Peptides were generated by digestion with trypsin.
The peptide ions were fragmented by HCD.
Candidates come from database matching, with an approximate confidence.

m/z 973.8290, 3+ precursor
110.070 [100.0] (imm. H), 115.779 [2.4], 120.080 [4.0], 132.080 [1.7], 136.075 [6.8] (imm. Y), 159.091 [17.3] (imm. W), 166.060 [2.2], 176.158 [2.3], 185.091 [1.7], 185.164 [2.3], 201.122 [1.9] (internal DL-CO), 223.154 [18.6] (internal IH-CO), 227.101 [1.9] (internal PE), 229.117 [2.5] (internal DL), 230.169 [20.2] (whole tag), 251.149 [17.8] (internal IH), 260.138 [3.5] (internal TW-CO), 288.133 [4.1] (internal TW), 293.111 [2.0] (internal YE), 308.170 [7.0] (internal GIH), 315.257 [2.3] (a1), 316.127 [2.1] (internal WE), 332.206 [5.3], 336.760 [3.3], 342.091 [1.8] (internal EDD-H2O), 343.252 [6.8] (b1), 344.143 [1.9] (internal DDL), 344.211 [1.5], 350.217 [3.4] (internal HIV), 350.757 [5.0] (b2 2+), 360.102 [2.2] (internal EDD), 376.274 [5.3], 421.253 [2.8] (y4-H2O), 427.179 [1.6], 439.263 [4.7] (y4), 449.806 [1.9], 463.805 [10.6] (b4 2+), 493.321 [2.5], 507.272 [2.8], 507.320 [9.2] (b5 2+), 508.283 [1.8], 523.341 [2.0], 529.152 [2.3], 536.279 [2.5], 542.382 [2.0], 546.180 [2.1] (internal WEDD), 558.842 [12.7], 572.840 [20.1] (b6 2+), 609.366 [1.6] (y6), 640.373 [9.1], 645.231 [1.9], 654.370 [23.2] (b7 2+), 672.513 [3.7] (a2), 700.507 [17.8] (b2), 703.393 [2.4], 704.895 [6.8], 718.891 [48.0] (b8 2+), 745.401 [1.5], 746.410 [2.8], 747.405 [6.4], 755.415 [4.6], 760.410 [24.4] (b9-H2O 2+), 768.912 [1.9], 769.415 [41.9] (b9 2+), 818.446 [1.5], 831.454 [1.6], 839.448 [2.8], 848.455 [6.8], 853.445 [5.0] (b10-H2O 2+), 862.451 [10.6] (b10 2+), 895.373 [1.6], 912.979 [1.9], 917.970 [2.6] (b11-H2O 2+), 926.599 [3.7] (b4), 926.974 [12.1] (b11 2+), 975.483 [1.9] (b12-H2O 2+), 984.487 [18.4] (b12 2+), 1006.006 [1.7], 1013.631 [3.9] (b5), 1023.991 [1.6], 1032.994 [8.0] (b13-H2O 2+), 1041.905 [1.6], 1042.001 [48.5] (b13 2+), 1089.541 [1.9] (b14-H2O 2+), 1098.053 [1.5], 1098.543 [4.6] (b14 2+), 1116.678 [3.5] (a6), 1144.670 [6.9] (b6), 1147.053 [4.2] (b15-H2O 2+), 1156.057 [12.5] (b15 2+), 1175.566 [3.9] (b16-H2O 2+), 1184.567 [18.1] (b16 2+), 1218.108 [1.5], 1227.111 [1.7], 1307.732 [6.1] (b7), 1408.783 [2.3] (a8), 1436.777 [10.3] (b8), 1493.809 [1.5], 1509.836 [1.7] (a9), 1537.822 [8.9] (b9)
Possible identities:
1) [TMT6plex]-LK[TMT6plex]PESMYETWEDDLDGIHIVA (99%)
Mods: a TMT 6/10/11-plex tag on the N-terminus and a TMT 6/10/11-plex tag on K2; Monoisotopic mass: 2918.4778 Da; Mass error: -4.3 ppm; Share of listed intensity explained: 83%; Backbone bonds with an ion: 16 of 20; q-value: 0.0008; Precursor neutral mass: 2918.465 Da; Termini: one end was not made by the enzyme